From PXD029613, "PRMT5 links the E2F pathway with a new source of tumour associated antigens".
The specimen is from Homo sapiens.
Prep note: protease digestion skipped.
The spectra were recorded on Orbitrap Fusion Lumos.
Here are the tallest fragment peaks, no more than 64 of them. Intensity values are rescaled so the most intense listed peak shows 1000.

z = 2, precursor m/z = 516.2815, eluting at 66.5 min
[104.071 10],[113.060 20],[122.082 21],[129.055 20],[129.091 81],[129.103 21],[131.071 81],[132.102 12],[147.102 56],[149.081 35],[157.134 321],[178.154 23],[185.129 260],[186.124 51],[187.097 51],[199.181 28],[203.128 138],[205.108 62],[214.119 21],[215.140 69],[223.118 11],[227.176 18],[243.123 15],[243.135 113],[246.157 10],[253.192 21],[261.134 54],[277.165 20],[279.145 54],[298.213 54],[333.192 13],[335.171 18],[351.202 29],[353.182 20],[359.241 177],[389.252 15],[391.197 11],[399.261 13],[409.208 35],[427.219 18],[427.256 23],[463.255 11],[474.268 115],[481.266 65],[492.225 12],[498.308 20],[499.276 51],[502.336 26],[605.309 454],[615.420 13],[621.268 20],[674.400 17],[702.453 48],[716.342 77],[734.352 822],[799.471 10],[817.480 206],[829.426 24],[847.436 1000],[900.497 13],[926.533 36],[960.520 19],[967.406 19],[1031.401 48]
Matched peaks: y1 at 132.10, a2 at 157.13, b2 at 185.13, internal LL-CO at 199.18, internal LE-CO at 215.14, internal LL at 227.18, internal LE at 243.14, b3 at 298.21, y3 at 359.24, a4 at 399.26, b4 at 427.26, y4 at 474.27, y5 at 605.31, y6-H2O at 716.34, y6 at 734.35, y7-H2O at 829.43, y7 at 847.44, y8 at 960.52
Candidate: ALLEMDARL
Posterior probability: 99%
Runners-up: none found
Mods: none | Chemical formula: C44H78N12O14S | Matched intensity: 69% | Bond coverage: 7 of 8 | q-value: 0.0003
Probable second peptide in the scan: NVDSLITRL (2+), giving b2 at 214.12, y3 at 389.25, y4 at 502.34, y5 at 615.42, y6 at 702.45, y7 at 817.48